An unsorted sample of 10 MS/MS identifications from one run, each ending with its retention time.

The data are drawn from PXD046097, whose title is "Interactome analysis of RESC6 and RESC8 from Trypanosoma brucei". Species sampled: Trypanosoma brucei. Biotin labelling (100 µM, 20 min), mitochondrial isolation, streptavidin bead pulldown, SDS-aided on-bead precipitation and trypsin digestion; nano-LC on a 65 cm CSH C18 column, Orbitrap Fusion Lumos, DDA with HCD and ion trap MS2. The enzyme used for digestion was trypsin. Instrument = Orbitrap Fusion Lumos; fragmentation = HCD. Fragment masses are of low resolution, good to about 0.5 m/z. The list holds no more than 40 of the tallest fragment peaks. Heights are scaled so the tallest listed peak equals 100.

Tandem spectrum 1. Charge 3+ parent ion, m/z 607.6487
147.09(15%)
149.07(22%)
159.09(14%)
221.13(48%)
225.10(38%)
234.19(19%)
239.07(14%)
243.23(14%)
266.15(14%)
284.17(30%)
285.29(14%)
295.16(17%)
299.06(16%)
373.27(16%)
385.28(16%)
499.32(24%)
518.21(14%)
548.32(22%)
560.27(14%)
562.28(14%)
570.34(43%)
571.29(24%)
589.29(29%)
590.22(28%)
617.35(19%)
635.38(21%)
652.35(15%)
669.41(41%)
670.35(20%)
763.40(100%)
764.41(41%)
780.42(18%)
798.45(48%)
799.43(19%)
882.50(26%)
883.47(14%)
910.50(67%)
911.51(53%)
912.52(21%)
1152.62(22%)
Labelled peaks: y1 +K at 147.09, y2 +H at 284.17, y4 +SQ at 499.32, y5 +A at 570.34, y6 +V at 669.41, y7 +E at 798.45, b3 +RVE at 385.28, b4 +Y at 548.32, b5 +S at 635.38, b6 +Q at 763.40, b7 +F at 910.50, b9 +LE at 1152.62, y6-NH3 at 652.35, y7-H2O at 780.42, b5-H2O or b10-H2O++ at 617.35, y6 isotope at 670.35, b6 isotope at 764.41, y7 isotope at 799.43
Shortlist:
* RVEYSQFLEVASQHK | firm, 99%
RT (min): 45.1

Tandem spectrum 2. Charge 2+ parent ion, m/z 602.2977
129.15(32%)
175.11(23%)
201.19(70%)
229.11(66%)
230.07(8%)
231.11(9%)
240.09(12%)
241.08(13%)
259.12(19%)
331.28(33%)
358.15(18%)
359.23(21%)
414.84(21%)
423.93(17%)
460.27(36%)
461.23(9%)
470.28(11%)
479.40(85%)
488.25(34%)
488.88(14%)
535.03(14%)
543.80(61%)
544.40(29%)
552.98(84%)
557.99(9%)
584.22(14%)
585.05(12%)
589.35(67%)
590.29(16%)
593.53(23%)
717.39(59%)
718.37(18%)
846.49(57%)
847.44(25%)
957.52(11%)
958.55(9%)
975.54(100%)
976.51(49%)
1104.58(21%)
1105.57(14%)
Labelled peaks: y1 +R at 175.11, y3 +GV at 331.28, y4 +E at 460.27, y5 +E at 589.35, y6 +K at 717.39, y6++ at 359.23, y7 +E at 846.49, y7++ at 423.93, y8 +E at 975.54, y8++ at 488.25, y9 +E at 1104.58, y9++ at 552.98, b2 +VE at 229.11, b3 +E at 358.15, y7-H2O++ at 414.84, y8-H2O at 957.52, a2 at 201.19, precursor-H2O++ at 593.53, y4 isotope at 461.23, y5 isotope at 590.29, y6 isotope at 718.37, y7 isotope at 847.44, y8 isotope at 976.51, y9 isotope at 1105.57
Shortlist:
* VEEEKEEGVR | firm, 99%
RT (min): 18.4

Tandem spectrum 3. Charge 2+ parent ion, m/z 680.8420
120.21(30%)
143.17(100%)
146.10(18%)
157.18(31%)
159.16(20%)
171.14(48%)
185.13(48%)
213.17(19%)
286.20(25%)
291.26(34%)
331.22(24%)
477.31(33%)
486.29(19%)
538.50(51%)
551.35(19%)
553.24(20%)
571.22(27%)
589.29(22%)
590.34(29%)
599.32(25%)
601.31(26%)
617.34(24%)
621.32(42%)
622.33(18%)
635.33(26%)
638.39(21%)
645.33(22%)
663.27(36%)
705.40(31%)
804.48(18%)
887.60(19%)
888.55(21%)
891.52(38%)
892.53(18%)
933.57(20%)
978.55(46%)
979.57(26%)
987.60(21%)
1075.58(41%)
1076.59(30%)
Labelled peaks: y3 +SGK at 291.26, y4 +W at 477.31, y5 +L at 590.34, y6 +D at 705.40, y7 +V at 804.48, y8 +S at 891.52, y9 +S at 978.55, y10 +P at 1075.58, y10++ at 538.50, b2 +GI at 171.14, b3 +D at 286.20, b7-H2O at 638.39, a2 at 143.17, immonium W at 159.16, y8 isotope at 892.53, y9 isotope at 979.57, y10 isotope at 1076.59
Shortlist:
* GIDPSSVDLWSGK | firm, 99%
RT (min): 52.4

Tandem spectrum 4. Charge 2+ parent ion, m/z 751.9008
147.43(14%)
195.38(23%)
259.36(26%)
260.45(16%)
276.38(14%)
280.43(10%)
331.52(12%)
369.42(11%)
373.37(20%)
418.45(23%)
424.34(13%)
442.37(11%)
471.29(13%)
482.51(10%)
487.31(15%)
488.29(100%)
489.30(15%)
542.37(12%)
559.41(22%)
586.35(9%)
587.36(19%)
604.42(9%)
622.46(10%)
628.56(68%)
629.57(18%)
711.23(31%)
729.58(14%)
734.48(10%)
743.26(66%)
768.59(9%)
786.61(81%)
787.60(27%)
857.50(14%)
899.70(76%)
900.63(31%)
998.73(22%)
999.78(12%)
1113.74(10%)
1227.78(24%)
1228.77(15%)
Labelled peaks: y1 +K at 147.43, y3 +AL at 331.52, y4 +S at 418.45, y6 +PL at 628.56, y7 +T at 729.58, y8 +G at 786.61, y9 +L at 899.70, y10 +V at 998.73, y11 +D at 1113.74, y12 +N at 1227.78, b2 +QM[+15.9949] at 276.38, b5 +NDV at 604.42, y8-H2O at 768.59, b3-NH3 at 373.37, b4-H2O at 487.31, b4-NH3 at 488.29, b5-H2O at 586.35, b5-NH3 at 587.36, b8-H2O at 857.50, precursor-H2O++ at 743.26, b4-NH3 isotope at 489.30, y6 isotope at 629.57, y8 isotope at 787.60, y9 isotope at 900.63, y10 isotope at 999.78, y12 isotope at 1228.77
Shortlist:
* QM[+15.9949]NDVLGTPLSALK | firm, 99%
RT (min): 52.8

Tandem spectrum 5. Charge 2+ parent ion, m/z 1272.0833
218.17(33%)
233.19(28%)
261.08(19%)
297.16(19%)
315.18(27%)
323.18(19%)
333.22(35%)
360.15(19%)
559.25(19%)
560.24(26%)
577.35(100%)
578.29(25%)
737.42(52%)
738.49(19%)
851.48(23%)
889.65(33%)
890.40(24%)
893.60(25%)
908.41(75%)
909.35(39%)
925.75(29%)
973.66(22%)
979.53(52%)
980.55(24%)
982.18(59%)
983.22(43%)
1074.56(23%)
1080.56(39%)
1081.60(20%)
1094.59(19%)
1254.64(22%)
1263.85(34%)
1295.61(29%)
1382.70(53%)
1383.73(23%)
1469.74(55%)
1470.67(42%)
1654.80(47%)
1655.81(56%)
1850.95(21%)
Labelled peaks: y2 +AK at 218.17, y3 +D at 333.22, y5 +PF at 577.35, y6 +C[+57.0215] at 737.42, y7 +N at 851.48, y8 +G at 908.41, y9 +A at 979.53, y10 +T at 1080.56, y12 +SQ at 1295.61, y13 +S at 1382.70, y14 +S at 1469.74, y16 +GQ at 1654.80, b2 +LF at 261.08, b9 at 889.65, b11 +GQ at 1074.56, y3-H2O at 315.18, a2 at 233.19, y5 isotope at 578.29, y6 isotope at 738.49, y8 isotope at 909.35, y9 isotope at 980.55, y10 isotope at 1081.60, y13 isotope at 1383.73, y14 isotope at 1470.67, y16 isotope at 1655.81
Shortlist:
* LFEGQGSGLGQSSSQTAGNC[+57.0215]PFDAK | firm, 99%
RT (min): 45.5

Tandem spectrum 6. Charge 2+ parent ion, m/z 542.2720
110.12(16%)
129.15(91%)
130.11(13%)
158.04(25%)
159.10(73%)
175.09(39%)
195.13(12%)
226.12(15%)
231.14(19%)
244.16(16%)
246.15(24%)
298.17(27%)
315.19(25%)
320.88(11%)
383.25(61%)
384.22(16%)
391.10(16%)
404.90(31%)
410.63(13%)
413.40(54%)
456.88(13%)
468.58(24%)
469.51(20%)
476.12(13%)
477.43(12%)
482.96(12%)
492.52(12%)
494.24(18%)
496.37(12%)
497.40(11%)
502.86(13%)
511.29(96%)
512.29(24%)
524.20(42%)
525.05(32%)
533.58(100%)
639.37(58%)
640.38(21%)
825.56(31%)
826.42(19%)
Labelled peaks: y1 +R at 175.09, y2 +A at 246.15, y3 +H at 383.25, y4 +Q at 511.29, y5 +K at 639.37, y6 +W at 825.56, y6++ at 413.40, y1-NH3 at 158.04, y4-NH3 at 494.24, a2 at 231.14, precursor-H2O++ at 533.58, immonium H at 110.12, immonium W at 159.10, y3 isotope at 384.22, y4 isotope at 512.29, y5 isotope at 640.38, y6 isotope at 826.42
Shortlist:
* EEWKQHAR | firm, 99%
RT (min): 18.8

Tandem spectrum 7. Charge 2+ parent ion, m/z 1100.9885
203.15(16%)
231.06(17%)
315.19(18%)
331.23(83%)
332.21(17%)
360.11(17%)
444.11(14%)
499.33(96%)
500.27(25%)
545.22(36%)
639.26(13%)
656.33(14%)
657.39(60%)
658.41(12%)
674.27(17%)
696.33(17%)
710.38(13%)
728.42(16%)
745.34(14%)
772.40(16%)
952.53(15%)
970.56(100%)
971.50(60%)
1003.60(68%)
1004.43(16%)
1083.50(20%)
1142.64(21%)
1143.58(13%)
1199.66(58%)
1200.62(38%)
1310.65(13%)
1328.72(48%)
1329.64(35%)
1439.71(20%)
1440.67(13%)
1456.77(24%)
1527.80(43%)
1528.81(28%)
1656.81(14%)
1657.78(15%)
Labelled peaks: y3 +PSK at 331.23, y5 +PA at 499.33, y7 +GT at 657.39, y8 +D at 772.40, y10 +PT at 970.56, y12 +GD at 1142.64, y13 +G at 1199.66, y14 +E at 1328.72, y15 +Q at 1456.77, y16 +A at 1527.80, y17 +E at 1656.81, b2 +TE at 231.06, b3 +E at 360.11, b5 +NA at 545.22, b6 +E at 674.27, b7 +A at 745.34, y7-H2O at 639.26, y10-H2O at 952.53, y15-NH3 at 1439.71, b6-H2O at 656.33, b7-NH3 at 728.42, a2 at 203.15, b13-H2O or y14-H2O at 1310.65, y5 isotope at 500.27, y7 isotope at 658.41, y10 isotope at 971.50, y12 isotope at 1143.58, y13 isotope at 1200.62, y14 isotope at 1329.64, y15-NH3 isotope at 1440.67, y16 isotope at 1528.81, y17 isotope at 1657.78
Shortlist:
* TEENAEAQEGGDPTDGTPAPSK | good, 90%
RT (min): 23.3

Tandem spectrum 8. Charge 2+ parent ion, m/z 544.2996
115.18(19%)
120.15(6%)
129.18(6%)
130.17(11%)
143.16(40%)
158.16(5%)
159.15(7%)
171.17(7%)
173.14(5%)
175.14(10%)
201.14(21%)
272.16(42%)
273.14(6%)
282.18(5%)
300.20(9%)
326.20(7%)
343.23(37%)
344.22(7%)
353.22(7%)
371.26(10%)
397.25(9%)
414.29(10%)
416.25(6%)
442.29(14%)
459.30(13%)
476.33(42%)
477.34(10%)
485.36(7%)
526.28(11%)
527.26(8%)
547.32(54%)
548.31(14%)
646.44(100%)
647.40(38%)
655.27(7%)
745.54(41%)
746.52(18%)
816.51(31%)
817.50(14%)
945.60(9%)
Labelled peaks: y1 +R at 175.14, y4 +PFG at 476.33, y5 +A at 547.32, y6 +V at 646.44, y7 +V at 745.54, y8 +A at 816.51, y9 +E at 945.60, b2 +AA at 143.16, b3 +E at 272.16, b4 +A at 343.23, b5 +V at 442.29, y1-NH3 at 158.16, y4-NH3 at 459.30, b4-NH3 at 326.20, a2 at 115.18, a5 at 414.29, immonium F at 120.15, y4 isotope at 477.34, y5 isotope at 548.31, y6 isotope at 647.40, y7 isotope at 746.52, y8 isotope at 817.50
Shortlist:
* AAEAVVAPFGR | firm, 99%
RT (min): 42.7

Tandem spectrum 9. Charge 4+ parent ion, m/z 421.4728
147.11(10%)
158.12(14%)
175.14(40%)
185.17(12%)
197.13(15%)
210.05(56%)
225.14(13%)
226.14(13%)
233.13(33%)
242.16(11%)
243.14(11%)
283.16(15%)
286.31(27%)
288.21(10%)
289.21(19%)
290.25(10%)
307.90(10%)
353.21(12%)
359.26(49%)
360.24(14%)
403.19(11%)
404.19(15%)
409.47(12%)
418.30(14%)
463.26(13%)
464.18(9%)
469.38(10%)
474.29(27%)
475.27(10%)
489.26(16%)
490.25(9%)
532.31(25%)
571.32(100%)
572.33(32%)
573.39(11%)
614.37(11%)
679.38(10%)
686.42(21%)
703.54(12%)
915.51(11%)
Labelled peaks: y1 +R at 175.14, y2 +I at 288.21, y3 +A at 359.26, y4 +D at 474.29, y5 +P at 571.32, y5++ at 286.31, y6 +D at 686.42, y8 +TK at 915.51, b10+++ at 404.19, y1-NH3 at 158.12, b5-NH3 at 614.37, a2 at 233.13, y3 isotope at 360.24, y4 isotope at 475.27, y5 isotope at 572.33
Shortlist:
* FLQNQHTKDPDAIR | firm, 99%
RT (min): 26.3

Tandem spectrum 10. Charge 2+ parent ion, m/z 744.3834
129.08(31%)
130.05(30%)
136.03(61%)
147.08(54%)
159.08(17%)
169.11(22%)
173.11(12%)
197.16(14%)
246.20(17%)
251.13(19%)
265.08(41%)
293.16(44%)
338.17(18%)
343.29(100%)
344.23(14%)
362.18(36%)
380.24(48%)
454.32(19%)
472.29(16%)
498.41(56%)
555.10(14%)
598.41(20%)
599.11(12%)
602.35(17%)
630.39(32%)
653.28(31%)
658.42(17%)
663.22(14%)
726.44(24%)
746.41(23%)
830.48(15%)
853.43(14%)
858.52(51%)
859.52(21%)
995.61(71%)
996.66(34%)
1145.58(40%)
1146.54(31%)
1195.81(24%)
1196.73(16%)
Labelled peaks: y1 +K at 147.08, y2 +V at 246.20, y3 +P at 343.29, y4 +E at 472.29, y5 +W at 658.42, y7 +LS at 858.52, y8 +H at 995.61, y8++ at 498.41, y9++ +I at 555.10, y10 +S at 1195.81, y10++ at 598.41, y11++ +E at 663.22, b2 +YE at 293.16, b3 +S at 380.24, b5 +IH at 630.39, b7 +LS at 830.48, b9 +WE at 1145.58, y1-H2O at 129.08, y4-H2O at 454.32, b3-H2O at 362.18, a2 at 265.08, a5 at 602.35, immonium W at 159.08, y7 isotope at 859.52, y8 isotope at 996.66, b9 isotope at 1146.54, y10 isotope at 1196.73
Shortlist:
* YESIHLSWEPVK | firm, 99%
RT (min): 49.5